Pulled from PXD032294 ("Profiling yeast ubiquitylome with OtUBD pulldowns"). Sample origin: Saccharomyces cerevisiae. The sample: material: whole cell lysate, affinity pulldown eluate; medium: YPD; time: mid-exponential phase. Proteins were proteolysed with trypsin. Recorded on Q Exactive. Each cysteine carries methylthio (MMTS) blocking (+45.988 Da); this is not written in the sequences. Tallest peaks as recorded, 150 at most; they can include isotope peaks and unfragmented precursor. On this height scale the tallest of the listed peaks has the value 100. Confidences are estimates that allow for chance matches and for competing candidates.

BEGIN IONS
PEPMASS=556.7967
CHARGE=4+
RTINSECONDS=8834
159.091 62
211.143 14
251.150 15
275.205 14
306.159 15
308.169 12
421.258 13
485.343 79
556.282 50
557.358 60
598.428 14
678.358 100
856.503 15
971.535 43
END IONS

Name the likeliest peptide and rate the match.
#1 LHGLQELEFWDEEIPIKK - 0.99

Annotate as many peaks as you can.
275.21 → y2
485.34 → y4
598.43 → y5
856.50 → y7
971.54 → y8
251.15 → b2
308.17 → b3
421.26 → b4
678.36 → b6
211.14 → IP internal
159.09 → W immonium

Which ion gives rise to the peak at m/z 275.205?
m/z 275.205 represents y2, namely the last 2 residues (KK), charge 1+.

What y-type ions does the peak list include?
y2, y4, y5, y7 and y8.

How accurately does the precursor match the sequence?
The m/z should be 556.7967 in theory, so the error is +0.1 ppm.